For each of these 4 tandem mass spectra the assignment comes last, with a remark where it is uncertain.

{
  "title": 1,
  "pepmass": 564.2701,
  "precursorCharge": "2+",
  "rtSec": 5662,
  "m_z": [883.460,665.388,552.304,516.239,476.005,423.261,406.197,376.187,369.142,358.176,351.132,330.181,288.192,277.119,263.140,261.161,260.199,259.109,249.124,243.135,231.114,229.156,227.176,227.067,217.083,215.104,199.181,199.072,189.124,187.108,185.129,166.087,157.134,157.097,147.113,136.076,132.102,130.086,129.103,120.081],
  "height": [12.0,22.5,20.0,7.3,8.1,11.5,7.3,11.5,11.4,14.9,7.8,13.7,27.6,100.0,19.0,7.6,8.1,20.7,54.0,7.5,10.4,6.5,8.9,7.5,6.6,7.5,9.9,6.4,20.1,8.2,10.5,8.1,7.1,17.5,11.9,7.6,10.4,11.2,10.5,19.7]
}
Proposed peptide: EDSMLEYLK (prob. 65%); else EDAM[Oxidation]LEYLK (prob. 30%)
Different peptides fit this precursor.
Neutral mass: 1126.526 Da
Ions assigned for the first candidate: 129.10 y1-H2O | 130.09 y1-NH3 | 136.08 Imm-Y | 147.11 y1 | 217.08 a2 | 227.07 b2-H2O | 260.20 y2 | 423.26 y3 | 552.30 y4 | 665.39 y5 | 883.46 y7

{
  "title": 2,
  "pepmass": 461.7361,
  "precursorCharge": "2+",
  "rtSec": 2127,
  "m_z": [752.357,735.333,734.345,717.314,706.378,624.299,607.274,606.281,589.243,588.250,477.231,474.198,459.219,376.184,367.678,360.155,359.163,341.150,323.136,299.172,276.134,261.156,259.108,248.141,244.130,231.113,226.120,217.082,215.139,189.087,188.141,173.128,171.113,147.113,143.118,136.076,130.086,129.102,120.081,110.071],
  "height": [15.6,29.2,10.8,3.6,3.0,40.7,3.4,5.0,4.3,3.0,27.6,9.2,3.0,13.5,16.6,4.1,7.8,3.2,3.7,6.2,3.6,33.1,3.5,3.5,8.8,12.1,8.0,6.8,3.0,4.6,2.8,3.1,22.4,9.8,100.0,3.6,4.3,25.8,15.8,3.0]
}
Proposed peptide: GLQFTDNK (prob. 99%)
Chemical formula: C40H63N11O14; Explained intensity: 82%; Backbone bonds with an ion: 6 of 7; Neutral mass: 921.458 Da
Ions assigned: 120.08 Imm-F | 129.10 y1-H2O | 130.09 y1-NH3 | 143.12 a2 | 147.11 y1 | 171.11 b2 | 189.09 internal TD-CO | 217.08 internal TD | 244.13 y2-NH3 | 248.14 internal QF-CO | 261.16 y2 | 276.13 internal QF | 299.17 b3 | 367.68 y6-H2O 2+ | 376.18 y3 | 459.22 y4-H2O | 477.23 y4 | 607.27 y5-NH3 | 624.30 y5 | 734.35 y6-H2O | 735.33 y6-NH3 | 752.36 y6

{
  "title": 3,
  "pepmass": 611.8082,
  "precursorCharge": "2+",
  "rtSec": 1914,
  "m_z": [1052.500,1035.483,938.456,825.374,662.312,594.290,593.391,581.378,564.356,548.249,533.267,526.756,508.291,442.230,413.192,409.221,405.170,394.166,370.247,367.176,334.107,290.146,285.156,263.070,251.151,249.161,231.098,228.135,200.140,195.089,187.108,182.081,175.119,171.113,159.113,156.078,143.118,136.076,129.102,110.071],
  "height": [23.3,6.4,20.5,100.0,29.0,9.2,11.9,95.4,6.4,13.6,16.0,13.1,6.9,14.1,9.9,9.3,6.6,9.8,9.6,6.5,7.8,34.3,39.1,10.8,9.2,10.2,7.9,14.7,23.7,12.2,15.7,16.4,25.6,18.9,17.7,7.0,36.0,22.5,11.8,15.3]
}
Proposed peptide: GLNIYEKDDR (prob. 99%)
Chemical formula: C52H83N15O19; Explained intensity: 57%; Backbone bonds with an ion: 8 of 9; Neutral mass: 1221.602 Da
Ions assigned: 136.08 Imm-Y | 143.12 a2 | 171.11 b2 | 175.12 y1 | 200.14 internal LN-CO | 228.14 internal LN | 285.16 b3 | 290.15 y2 | 405.17 y3 | 413.19 y6 2+ | 526.76 y8 2+ | 533.27 y4 | 662.31 y5 | 825.37 y6 | 938.46 y7 | 1035.48 y8-NH3 | 1052.50 y8

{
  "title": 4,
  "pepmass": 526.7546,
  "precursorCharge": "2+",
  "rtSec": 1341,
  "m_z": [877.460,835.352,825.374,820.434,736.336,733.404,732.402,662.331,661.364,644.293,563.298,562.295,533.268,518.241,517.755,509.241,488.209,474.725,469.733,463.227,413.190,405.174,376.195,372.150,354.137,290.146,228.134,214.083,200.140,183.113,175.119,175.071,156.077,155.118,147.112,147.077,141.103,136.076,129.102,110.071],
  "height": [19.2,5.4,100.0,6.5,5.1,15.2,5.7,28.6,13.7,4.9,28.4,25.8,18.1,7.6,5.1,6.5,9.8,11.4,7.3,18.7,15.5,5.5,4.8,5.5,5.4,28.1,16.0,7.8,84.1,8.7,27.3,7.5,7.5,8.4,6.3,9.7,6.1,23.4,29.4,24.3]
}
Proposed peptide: NIYEKDDR (prob. 99%)
Chemical formula: C44H69N13O17; Explained intensity: 50%; Backbone bonds with an ion: 6 of 7; Neutral mass: 1051.495 Da
Ions assigned: 136.08 Imm-Y | 175.12 y1 | 200.14 a2 | 228.13 b2 | 290.15 y2 | 405.17 y3 | 413.19 y6 2+ | 469.73 y7 2+ | 518.24 precursor-NH3 2+ | 533.27 y4 | 644.29 y5-H2O | 825.37 y6

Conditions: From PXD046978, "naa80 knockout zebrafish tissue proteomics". The material is from Danio rerio. Zebrafish carrying CRISPR knockout alleles of naa80, the actin N-terminal acetyltransferase, were used to test whether Naa80 acetylates actins in vivo. Skeletal muscle, heart and gut from wild-type, heterozygous and homozygous (two allele) adult fish were analysed by shotgun proteomics to read actin N-terminal acetylation status. Recorded for this sample: material: gut; genotype: wild type. The digest was prepared with trypsin. Acquisition details: instrument Orbitrap Exploris 480, fragmentation HCD.